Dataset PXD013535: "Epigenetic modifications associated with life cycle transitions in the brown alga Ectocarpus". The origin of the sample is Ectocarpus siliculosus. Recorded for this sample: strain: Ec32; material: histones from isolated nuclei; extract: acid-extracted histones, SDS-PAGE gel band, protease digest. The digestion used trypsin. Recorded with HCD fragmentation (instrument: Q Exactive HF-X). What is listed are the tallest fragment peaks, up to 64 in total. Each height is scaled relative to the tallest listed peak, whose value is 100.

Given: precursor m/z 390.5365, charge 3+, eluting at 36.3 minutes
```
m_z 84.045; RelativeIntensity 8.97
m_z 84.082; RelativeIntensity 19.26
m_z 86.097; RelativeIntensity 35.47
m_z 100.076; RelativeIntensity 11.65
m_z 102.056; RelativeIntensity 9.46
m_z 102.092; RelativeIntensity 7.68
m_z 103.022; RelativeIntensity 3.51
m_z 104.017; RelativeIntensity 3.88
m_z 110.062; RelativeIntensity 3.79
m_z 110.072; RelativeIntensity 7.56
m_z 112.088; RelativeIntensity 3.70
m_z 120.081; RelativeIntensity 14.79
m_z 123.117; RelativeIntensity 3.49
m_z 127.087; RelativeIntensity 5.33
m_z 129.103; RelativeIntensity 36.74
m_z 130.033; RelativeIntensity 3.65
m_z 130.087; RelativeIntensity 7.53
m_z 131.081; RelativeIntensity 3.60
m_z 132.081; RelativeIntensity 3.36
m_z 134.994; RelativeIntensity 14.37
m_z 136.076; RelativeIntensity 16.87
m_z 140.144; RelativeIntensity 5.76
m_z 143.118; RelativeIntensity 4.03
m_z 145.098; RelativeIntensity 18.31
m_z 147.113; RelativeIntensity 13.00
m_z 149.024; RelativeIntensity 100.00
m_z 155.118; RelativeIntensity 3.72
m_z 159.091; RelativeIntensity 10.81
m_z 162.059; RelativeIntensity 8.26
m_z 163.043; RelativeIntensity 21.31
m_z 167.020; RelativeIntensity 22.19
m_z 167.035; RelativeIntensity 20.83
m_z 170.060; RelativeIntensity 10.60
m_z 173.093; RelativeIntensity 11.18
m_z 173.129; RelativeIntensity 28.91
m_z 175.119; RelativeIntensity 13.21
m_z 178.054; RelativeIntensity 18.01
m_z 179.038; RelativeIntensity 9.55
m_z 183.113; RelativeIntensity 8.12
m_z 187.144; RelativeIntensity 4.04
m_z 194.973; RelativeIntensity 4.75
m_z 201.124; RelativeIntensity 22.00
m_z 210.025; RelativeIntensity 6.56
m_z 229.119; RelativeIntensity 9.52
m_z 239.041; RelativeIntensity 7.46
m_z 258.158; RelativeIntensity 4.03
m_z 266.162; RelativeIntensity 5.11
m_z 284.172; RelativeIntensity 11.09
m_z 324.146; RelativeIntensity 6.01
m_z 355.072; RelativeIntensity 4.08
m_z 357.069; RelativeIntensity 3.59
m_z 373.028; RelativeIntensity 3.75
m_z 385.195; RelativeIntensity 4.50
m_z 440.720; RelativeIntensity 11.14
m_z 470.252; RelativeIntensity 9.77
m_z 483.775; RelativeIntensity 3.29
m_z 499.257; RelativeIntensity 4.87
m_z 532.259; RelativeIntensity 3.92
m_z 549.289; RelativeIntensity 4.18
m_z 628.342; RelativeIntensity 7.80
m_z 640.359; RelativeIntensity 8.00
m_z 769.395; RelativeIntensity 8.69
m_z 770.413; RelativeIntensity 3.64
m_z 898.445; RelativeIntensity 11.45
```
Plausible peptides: {"ATVEEGIWHK": "99%"}
Modifications: none
Explained intensity: 34%
Cleavages seen: 7 of 9
Species: Ectocarpus siliculosus
Residues the ladder does not order: A1-T2, G6-I7
Ions assigned:
84.045: Imm-E-H2O
84.082: Imm-K-NH3
86.097: Imm-L/I
102.056: Imm-E
110.072: Imm-H
129.103: y1-H2O
130.087: y1-NH3
145.098: a2
147.113: y1
159.091: Imm-W
173.093: b2
266.162: y2-H2O
284.172: y2
440.720: y7-H2O 2+
470.252: y3
499.257: y8 2+
640.359: y5
769.395: y6
898.445: y7